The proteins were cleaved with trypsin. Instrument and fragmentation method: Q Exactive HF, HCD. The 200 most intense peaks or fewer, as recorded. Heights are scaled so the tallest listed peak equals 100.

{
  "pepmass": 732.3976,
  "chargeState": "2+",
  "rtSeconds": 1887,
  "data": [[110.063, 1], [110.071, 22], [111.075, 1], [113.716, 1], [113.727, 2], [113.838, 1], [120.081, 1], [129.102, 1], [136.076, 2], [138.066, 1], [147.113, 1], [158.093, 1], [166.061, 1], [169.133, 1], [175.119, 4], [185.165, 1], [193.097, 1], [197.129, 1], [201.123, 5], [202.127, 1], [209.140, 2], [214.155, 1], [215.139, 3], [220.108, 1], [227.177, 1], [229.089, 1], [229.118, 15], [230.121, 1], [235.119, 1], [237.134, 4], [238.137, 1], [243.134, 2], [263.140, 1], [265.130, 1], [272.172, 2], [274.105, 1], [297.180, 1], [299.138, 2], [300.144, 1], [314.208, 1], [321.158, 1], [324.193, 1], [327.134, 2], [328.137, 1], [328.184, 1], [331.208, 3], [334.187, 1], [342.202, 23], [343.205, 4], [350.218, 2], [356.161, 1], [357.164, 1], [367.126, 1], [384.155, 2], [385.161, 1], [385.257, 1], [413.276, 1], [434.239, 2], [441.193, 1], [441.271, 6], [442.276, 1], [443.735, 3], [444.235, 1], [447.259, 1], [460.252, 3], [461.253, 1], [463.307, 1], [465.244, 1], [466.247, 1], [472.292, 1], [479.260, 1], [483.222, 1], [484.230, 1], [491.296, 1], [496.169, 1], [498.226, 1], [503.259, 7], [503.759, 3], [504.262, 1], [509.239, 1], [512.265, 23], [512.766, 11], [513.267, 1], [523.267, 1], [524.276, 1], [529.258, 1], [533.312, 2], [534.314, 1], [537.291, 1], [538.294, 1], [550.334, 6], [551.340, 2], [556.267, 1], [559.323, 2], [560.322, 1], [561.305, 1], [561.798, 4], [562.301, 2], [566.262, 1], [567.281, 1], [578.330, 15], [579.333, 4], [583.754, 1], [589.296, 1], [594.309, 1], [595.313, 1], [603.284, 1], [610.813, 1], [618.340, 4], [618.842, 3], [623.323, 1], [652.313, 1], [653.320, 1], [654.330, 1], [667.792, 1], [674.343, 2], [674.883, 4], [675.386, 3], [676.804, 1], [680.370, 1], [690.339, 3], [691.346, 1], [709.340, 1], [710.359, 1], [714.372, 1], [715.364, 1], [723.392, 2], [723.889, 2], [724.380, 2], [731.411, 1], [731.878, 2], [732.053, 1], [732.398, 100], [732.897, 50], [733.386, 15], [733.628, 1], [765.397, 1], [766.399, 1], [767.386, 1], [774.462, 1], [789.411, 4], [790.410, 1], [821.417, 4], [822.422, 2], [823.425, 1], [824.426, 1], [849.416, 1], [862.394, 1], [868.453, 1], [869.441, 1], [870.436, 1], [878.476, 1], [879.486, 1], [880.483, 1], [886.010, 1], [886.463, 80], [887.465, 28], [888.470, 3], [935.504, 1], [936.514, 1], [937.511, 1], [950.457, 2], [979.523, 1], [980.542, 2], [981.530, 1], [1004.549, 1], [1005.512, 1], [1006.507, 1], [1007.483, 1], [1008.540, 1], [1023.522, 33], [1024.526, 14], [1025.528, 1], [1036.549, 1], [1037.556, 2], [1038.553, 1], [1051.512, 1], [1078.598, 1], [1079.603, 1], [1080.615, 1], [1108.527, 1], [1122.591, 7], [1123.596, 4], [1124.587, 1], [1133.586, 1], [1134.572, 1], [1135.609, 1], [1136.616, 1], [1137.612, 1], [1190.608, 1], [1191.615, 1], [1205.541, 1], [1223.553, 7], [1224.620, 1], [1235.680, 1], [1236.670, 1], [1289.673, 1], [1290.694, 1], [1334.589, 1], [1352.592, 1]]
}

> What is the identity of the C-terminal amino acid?
Arginine, symbol R.

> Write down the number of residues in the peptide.
13 amino acid residues.

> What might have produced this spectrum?
DLLVHPVTEEGVR
Reliability: secure, 99%

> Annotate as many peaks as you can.
110.071 immonium H; 111.075 immonium H isotope; 158.093 y1-NH3; 169.133 internal-PV-CO; 175.119 y1; 197.129 internal-PV; 201.123 a2; 202.127 a2 isotope; 209.140 internal-VH-CO; 227.177 internal-LL; 229.118 b2; 230.121 b2 isotope; 235.119 internal-HP; 237.134 internal-VH; 238.137 internal-VH isotope; 314.208 a3; 324.193 b3-H2O; 331.208 y3; 334.187 internal-VHP; 342.202 b3; 343.205 b3 isotope; 350.218 internal-LVH; 413.276 a4; 441.271 b4; 442.276 b4 isotope; 443.735 y8++; 444.235 y8++ isotope; 460.252 y4; 461.253 y4 isotope; 503.259 y9-H2O++; 503.759 y9-H2O++ isotope; 504.262 y9-H2O++ 2nd isotope; 512.265 y9++; 512.766 y9++ isotope; 513.267 y9++ 2nd isotope; 550.334 a5; 551.340 a5 isotope; 561.798 y10++; 562.301 y10++ isotope; 578.330 b5; 579.333 b5 isotope; 589.296 y5; 618.340 y11++; 618.842 y11++ isotope; 674.883 y12++; 675.386 y12++ isotope; 690.339 y6; 691.346 y6 isotope; 723.392 prec-H2O++; 723.889 prec-NH3++; 732.398 prec++; 732.897 prec++ isotope; 789.411 y7; 790.410 y7 isotope; 868.453 y8-H2O; 869.441 y8-NH3; 886.463 y8; 887.465 y8 isotope; 888.470 y8 2nd isotope; 1004.549 b9; 1005.512 y9-H2O; 1006.507 y9-H2O isotope; 1023.522 y9; 1024.526 y9 isotope; 1025.528 y9 2nd isotope; 1122.591 y10; 1123.596 y10 isotope; 1133.586 b10; 1190.608 b11; 1191.615 b11 isotope; 1235.680 y11; 1289.673 b12
Probably mixed in: LEDGTEFDSSIPR [z=2] - 243.134 b2; 272.172 y2; 385.257 y3; 472.292 y4; 559.323 y5; 674.343 y6; 821.417 y7; 950.457 y8; 1051.512 y9; 1108.527 y10; 1223.553 y11; 1352.592 y12